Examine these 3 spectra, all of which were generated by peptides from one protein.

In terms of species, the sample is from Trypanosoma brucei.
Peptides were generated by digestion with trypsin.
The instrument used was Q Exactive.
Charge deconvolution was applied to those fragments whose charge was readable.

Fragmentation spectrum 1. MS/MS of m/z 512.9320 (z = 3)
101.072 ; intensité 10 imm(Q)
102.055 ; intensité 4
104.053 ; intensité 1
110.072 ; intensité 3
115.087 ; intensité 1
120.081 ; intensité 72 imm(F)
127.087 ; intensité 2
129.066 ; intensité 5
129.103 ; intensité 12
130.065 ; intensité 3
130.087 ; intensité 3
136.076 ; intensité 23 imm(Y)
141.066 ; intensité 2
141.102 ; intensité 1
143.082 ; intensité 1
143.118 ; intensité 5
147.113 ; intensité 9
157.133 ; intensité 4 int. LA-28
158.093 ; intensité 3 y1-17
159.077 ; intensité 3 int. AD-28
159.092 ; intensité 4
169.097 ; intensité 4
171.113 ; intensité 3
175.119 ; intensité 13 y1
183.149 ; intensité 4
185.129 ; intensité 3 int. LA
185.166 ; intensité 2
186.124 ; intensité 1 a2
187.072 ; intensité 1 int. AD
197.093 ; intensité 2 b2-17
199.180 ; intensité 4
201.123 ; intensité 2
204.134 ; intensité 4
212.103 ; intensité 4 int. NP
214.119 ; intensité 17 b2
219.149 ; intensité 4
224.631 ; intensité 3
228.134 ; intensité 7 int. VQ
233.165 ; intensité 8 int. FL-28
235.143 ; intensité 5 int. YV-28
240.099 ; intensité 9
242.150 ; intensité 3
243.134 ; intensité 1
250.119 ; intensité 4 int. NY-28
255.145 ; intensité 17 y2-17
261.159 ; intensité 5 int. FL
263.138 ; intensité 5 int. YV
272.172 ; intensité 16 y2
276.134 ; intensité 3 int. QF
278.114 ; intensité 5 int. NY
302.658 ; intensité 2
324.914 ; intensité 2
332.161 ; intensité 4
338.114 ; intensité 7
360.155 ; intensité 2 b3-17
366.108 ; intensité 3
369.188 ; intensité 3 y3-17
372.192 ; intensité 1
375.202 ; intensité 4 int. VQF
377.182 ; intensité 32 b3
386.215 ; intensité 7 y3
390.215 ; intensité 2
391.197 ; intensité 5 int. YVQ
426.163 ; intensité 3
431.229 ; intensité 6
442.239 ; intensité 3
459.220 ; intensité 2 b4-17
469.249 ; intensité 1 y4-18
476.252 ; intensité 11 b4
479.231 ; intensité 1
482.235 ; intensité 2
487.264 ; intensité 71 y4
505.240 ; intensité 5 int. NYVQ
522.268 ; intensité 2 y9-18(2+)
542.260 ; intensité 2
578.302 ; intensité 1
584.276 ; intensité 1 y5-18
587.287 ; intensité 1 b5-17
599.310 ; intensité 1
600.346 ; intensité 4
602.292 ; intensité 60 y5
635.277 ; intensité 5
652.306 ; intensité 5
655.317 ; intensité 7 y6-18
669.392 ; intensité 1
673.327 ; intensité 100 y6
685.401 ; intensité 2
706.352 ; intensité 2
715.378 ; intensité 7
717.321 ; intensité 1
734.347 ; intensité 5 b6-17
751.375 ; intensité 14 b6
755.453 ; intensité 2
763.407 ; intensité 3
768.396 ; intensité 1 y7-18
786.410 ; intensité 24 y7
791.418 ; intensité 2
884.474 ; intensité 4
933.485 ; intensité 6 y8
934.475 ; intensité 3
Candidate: VNYVQFLADTNPR, probability 99%

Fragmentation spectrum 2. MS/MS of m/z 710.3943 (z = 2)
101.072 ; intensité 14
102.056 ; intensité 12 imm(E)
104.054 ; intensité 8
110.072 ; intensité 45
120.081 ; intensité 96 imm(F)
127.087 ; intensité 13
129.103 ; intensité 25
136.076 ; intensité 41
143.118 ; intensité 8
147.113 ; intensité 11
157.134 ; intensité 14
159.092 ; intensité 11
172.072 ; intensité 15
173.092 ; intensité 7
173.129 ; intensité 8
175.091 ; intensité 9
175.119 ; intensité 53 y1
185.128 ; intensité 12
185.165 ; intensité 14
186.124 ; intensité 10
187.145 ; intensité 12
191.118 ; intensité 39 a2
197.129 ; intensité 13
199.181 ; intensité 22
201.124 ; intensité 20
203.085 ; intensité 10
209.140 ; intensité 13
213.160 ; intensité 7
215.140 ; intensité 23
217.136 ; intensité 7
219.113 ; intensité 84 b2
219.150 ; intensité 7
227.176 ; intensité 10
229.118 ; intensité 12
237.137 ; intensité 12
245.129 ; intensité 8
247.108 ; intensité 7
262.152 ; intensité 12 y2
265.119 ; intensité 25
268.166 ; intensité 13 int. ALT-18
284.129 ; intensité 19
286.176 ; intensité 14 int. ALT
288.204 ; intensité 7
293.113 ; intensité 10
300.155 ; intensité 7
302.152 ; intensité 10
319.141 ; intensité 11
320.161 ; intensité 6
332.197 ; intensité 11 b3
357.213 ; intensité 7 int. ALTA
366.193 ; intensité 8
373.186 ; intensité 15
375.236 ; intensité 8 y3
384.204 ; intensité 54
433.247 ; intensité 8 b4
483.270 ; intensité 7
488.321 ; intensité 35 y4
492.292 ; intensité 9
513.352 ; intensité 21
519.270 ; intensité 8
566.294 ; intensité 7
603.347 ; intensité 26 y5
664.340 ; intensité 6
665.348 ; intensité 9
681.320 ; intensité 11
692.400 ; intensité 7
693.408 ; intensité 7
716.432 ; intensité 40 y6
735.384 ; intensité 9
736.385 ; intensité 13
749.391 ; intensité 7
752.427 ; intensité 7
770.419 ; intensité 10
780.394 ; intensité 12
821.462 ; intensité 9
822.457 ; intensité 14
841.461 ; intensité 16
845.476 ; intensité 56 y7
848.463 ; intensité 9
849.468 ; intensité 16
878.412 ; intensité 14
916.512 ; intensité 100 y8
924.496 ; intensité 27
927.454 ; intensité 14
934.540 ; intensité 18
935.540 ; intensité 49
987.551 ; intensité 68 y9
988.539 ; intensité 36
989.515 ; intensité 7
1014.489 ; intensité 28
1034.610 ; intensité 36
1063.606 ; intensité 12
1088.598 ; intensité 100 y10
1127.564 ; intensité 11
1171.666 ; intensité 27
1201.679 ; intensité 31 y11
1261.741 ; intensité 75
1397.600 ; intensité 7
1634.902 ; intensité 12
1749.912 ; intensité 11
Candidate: FALTAAEIDLLSR, probability 99%

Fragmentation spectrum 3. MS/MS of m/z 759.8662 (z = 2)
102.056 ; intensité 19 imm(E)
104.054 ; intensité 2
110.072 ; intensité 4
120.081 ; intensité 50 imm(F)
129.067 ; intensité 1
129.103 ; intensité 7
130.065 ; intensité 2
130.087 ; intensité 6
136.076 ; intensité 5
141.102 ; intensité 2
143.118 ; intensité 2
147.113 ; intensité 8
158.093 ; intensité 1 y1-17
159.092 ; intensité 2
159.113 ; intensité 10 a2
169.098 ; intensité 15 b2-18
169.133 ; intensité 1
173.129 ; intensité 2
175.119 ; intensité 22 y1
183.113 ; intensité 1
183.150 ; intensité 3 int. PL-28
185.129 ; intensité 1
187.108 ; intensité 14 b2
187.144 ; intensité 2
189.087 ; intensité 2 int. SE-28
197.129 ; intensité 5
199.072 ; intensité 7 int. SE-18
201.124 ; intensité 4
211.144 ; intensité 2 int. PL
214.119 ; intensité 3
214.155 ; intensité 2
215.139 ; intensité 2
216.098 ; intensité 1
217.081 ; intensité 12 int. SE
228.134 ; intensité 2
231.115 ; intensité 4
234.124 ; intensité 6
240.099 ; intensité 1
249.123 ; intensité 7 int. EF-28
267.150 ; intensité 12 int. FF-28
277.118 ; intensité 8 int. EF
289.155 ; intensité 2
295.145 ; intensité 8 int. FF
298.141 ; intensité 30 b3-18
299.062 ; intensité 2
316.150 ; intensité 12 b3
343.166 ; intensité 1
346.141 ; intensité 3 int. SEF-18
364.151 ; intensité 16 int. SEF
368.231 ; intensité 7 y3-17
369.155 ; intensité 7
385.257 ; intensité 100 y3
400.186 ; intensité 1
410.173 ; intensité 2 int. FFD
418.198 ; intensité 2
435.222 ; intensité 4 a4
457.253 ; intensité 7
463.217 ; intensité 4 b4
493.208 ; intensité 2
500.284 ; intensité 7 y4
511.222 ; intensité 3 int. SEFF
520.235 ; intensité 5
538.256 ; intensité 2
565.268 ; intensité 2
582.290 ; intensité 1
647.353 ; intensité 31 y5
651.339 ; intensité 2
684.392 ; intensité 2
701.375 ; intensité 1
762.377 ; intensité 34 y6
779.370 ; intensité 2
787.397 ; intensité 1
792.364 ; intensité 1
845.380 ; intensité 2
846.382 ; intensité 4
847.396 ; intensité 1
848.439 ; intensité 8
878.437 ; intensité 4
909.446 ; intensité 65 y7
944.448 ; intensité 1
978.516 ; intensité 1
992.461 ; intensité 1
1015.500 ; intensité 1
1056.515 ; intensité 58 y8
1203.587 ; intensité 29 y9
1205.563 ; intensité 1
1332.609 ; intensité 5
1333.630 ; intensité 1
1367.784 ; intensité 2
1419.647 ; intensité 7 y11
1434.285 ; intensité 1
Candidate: VSEFFFDFDPLR, probability 99%

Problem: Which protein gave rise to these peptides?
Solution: EF-hand domain-containing protein (Tb11.02.4320, Q385C3).

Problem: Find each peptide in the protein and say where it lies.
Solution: VNYVQFLADTNPR (312-324), VSEFFFDFDPLR (499-510), FALTAAEIDLLSR (657-669).

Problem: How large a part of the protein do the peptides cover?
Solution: Residues covered: 38; residues in the protein: 954; coverage: 4%.